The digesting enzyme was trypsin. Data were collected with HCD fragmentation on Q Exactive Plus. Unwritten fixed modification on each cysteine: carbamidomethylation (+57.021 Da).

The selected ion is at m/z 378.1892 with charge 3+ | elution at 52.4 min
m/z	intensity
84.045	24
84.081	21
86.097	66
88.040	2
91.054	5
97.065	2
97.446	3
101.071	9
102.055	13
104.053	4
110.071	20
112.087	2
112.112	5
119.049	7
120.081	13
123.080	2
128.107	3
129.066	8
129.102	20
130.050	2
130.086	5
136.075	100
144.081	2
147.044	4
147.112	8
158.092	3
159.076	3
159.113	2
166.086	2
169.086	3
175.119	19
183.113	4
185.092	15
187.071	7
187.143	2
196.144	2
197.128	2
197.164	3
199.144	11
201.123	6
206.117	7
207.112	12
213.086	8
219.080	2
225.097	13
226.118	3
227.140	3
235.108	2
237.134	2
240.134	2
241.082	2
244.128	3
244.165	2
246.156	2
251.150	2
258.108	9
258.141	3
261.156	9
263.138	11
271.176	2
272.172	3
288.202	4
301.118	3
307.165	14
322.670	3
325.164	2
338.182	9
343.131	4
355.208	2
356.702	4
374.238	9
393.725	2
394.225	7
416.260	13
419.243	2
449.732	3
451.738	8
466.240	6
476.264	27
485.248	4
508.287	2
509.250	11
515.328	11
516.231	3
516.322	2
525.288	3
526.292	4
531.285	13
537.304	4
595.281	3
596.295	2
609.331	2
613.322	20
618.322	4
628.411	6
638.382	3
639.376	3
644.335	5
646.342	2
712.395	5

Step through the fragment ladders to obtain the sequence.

Given a precursor m/z of 378.1892 and a charge of 3+, the neutral mass equals 1131.546 Da.

Starting from water plus a proton (19.018), the y series reads from the C-terminus:
y1 175.119: +156.101 = R
y2 288.202: +113.083 = L/I
y3 419.243: +131.041 = M
y4 476.264: +57.021 = G
y5 613.322: +137.058 = H
y6 712.395: +99.073 = V
What is left from the last y ion to MH+: 420.16 = an unresolved gap

The steps fix {420.16}VHGMLR, where a mass stands for residues that they leave open. Leu and Ile weigh the same, so both are written L.

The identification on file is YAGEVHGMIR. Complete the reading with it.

YAGE accounts for the 420.16 gap (calc. 420.164).
Peptide mass: 1131.550 Da (calculated).

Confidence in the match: confident
Assignments: 175.119: y(1), 288.202: y(2), 419.243: y(3), 476.264: y(4), 613.322: y(5), 307.165: y(5)^2+, 712.395: y(6), 356.702: y(6)^2+, 449.732: y(8)^2+, 485.248: y(9)^2+, 235.108: b(2), 158.092: y(1)-17, 271.176: y(2)-17, 596.295: y(5)-17, 207.112: a(2), 101.071: AG-28 internal, 129.066: AG internal, 159.076: GE-28 internal, 187.071: GE internal, 237.134: VH internal, 258.108: AGE internal, 84.045: immonium E-18, 86.097: immonium L/I, 102.055: immonium E, 104.053: immonium M, 110.071: immonium H, 112.087: immonium R-17, 136.075: immonium Y